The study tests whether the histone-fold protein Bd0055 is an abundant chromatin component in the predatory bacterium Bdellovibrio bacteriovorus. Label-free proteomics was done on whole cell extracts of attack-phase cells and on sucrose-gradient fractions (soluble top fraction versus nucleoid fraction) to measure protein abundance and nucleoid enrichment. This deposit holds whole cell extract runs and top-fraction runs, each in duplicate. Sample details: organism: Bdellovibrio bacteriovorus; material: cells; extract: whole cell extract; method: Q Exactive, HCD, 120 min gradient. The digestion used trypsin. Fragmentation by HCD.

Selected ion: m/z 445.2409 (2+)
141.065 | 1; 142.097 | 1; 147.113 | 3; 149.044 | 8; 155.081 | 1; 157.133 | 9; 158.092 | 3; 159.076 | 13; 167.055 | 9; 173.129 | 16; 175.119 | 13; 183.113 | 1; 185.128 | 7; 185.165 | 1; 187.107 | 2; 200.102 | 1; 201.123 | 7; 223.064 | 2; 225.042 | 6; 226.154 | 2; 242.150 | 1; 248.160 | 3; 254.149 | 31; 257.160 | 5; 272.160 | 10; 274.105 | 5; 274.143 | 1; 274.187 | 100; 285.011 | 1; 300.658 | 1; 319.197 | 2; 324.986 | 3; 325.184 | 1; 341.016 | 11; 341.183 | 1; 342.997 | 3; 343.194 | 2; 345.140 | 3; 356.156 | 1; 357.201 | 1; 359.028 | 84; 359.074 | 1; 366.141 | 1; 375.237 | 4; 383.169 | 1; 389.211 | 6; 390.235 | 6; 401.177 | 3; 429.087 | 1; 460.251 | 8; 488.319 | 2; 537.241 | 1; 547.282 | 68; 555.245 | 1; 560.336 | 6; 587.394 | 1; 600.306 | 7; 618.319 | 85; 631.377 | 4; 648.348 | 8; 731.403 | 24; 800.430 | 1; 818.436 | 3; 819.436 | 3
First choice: ASLASADVR
Confidence: 0.99
Modified residues: none
Precursor error: +0.8 ppm
Bonds covered: 8 of 8
Neutral mass: 888.467 Da
Order not fixed by the main ion series: none
Peaks accounted for:
y_2 274.187
y_6 618.319
y_5 547.282
b_3-18 254.149
y_7 731.403
int. SL-28 173.129
b_2 159.076
y_1 175.119
b_3 272.160
int. LA-28 157.133
y_4 460.251
int. SL 201.123
int. LA 185.128
y_6-18 600.306
y_3 389.211
y_2-17 257.160
int. SAD 274.105
y_1-17 158.092
int. ASAD 345.140
y_8 818.436
b_4 343.194
b_2-18 141.065
y_8-18 800.430
b_4-18 325.184
int. SL-18 183.113
y_7-18(2+) 357.201
y_5(2+) 274.143
y_6-18(2+) 300.658